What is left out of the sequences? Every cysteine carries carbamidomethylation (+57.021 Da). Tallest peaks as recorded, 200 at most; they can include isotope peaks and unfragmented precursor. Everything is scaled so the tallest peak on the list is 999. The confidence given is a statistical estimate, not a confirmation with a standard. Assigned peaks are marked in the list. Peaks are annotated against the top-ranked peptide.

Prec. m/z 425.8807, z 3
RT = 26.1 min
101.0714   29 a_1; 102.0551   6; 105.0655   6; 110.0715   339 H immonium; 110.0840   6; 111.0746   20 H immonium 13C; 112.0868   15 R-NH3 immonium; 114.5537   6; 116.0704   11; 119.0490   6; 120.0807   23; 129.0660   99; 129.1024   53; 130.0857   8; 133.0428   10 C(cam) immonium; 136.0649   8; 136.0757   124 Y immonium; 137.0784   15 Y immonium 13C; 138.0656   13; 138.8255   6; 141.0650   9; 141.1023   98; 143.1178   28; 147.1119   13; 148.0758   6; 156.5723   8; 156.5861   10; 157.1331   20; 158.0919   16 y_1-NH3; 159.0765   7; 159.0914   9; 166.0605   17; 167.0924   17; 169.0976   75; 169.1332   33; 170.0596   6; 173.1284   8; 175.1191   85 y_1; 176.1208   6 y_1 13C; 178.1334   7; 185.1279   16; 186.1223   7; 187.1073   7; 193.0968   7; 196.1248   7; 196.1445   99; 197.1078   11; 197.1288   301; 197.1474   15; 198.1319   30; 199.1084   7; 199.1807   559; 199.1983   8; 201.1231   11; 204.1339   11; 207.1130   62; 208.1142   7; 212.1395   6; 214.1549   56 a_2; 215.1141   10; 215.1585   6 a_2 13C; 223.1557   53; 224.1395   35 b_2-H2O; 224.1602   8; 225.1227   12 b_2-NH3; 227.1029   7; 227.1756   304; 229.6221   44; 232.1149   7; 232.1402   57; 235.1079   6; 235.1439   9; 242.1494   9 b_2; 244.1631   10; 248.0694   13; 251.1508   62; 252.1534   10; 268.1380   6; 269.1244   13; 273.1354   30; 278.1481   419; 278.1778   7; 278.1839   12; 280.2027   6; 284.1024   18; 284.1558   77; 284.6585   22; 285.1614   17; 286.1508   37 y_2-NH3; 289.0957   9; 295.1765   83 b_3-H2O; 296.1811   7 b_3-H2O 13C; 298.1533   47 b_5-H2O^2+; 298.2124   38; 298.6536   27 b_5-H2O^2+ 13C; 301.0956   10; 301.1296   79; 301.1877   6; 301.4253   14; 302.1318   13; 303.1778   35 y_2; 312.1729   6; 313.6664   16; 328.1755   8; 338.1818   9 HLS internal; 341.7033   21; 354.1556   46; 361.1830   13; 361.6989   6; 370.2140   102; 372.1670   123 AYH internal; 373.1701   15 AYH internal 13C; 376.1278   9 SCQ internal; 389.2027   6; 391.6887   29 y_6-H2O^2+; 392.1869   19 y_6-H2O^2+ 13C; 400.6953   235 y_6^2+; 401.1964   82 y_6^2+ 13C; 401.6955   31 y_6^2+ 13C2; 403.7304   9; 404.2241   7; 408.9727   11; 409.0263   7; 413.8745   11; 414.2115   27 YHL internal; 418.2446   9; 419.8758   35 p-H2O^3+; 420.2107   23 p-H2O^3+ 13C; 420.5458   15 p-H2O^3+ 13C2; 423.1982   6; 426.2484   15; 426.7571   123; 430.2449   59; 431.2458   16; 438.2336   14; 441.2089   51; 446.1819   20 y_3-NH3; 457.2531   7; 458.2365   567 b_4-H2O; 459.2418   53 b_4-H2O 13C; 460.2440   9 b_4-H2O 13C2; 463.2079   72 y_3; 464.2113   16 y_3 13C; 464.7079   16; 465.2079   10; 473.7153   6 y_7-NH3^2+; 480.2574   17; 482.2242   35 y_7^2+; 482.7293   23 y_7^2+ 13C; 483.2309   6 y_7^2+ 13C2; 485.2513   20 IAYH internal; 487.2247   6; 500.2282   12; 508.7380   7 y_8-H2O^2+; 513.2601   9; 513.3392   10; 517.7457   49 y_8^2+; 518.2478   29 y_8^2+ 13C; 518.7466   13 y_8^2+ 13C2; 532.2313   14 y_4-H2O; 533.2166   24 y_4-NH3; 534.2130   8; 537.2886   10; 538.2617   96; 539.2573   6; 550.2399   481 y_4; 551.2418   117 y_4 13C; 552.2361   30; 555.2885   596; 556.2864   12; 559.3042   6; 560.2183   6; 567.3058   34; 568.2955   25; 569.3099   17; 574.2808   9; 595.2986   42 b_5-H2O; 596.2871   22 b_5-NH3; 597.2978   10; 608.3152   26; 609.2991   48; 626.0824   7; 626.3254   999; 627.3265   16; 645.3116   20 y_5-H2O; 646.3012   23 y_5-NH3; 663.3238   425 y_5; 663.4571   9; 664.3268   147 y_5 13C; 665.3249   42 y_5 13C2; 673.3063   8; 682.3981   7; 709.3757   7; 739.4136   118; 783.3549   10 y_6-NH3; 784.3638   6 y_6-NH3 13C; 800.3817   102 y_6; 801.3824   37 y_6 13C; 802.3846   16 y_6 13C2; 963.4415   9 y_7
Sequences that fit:
  QIAYHLSCQR, probability 0.99
Modifications: only the fixed ones | Elemental formula: C54H86N18O16S | Matched intensity: 41% | Cleavages seen: 8 of 9 | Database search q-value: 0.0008 | Order not shown by the fragments: Q1-I2

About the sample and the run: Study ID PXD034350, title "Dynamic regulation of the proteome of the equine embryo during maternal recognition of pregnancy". The specimen is from Equus caballus. Recorded for this sample: material: embryo (conceptus). Proteins were proteolysed with trypsin. Fragmentation by HCD; spectra measured on Q Exactive HF.